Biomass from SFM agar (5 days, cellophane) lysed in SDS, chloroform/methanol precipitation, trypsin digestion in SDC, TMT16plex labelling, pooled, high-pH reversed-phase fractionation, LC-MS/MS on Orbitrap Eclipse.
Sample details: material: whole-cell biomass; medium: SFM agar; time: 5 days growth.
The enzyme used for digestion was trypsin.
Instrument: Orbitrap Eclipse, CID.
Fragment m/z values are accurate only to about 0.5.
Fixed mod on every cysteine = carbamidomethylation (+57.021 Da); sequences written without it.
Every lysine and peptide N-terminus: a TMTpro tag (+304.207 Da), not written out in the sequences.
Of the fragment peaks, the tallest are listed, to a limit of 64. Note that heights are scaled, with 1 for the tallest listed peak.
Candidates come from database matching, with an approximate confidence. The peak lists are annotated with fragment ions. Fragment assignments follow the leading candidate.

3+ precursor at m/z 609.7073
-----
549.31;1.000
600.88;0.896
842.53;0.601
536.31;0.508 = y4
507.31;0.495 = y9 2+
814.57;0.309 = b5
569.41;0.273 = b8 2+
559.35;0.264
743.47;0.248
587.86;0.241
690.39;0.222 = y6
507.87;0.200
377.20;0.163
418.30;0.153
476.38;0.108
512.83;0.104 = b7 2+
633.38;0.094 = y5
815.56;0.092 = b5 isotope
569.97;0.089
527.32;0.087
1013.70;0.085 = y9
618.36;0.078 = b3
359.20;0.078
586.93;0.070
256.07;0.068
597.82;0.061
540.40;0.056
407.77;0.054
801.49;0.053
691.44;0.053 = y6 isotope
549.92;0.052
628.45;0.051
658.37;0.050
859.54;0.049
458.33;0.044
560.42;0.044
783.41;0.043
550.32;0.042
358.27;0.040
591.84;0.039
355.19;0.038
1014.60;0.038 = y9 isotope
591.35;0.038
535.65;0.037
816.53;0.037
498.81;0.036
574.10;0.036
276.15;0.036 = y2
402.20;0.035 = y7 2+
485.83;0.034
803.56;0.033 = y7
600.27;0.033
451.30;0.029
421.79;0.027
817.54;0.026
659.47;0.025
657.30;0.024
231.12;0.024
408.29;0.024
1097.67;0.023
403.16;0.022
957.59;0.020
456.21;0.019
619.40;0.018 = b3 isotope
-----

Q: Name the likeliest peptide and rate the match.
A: AEIPVPLLGPFLTR
Confidence: near certain, 99%